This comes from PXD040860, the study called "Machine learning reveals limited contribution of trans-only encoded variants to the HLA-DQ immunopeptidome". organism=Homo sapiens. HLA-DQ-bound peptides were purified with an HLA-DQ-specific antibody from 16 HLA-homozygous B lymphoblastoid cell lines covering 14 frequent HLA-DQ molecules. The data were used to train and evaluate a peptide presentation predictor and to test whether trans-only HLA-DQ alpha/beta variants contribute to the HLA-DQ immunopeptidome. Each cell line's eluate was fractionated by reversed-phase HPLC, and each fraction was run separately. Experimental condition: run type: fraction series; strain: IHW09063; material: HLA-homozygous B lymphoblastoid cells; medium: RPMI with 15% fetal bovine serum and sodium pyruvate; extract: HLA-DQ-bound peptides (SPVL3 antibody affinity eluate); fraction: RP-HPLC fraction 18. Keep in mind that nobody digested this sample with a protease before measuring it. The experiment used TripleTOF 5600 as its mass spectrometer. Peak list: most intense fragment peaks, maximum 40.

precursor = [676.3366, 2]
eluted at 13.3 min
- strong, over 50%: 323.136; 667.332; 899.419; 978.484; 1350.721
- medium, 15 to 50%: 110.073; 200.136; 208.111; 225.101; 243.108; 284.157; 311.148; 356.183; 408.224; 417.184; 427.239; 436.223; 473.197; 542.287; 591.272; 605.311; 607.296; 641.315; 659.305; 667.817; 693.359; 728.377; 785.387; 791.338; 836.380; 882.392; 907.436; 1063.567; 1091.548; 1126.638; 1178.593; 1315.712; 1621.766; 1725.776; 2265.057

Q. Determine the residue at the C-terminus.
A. H, that is, histidine.

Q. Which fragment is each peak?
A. 243.108: y2; 356.183: y3; 427.239: y4; 641.315: y6; 728.377: y7; 785.387: y8; 899.419: y9; 225.101: y2-H2O; 882.392: y9-NH3; 208.111: b2-H2O; 323.136: b3-NH3; 436.223: b4-NH3; 607.296: b6-NH3; 693.359: b7-H2O; 907.436: b9-H2O; 978.484: b10-H2O; 1091.548: b11-H2O; 1178.593: b12-H2O; 667.332: parent-H2O²⁺; 667.817: parent-NH3²⁺; 110.073: imm(H)

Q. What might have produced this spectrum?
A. QPNINGSVDAISH
Probability: 99%

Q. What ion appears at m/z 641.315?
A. Identity of m/z 641.315: y6 - the last 6 residues (VDAISH), charge 1+.

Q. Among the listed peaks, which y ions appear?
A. y2, y3, y4, y6, y7, y8 and y9.